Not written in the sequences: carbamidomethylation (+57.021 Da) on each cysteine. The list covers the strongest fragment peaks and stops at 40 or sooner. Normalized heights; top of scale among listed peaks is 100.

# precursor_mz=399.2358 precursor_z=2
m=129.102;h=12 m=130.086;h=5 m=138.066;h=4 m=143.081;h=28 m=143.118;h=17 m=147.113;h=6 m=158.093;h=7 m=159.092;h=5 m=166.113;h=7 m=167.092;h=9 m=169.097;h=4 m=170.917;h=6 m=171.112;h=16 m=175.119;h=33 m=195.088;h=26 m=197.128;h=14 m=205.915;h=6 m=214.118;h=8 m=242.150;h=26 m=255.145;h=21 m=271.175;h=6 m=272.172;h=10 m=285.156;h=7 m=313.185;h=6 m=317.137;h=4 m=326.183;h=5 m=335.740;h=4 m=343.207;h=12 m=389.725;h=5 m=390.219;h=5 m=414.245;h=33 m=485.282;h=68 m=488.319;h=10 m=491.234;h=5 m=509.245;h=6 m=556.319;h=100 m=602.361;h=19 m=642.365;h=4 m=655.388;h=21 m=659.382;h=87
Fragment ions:
556.319 → y6
485.282 → y5
414.245 → y4
175.119 → y1
143.081 → b2
242.150 → b3
655.388 → y7
255.145 → y2-17
143.118 → internal AV-28
171.112 → internal AV
343.207 → y3
272.172 → y2
214.118 → internal AAA
285.156 → internal AAAA
158.093 → y1-17
313.185 → b4
326.183 → y3-17
169.097 → internal AP
Shortlist: {"AAVAAAAPR": "99%"}
Modified residues: none
Matched intensity: 62%
From protein: Polyadenylate-binding protein 4 (PABPC4, Q13310)
Residues: 510-518
Observed mass: 796.457 Da
Order not shown by the fragments: none

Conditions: This one is from Homo sapiens. The digesting enzyme was trypsin. The technique used to fragment the peptides was HCD.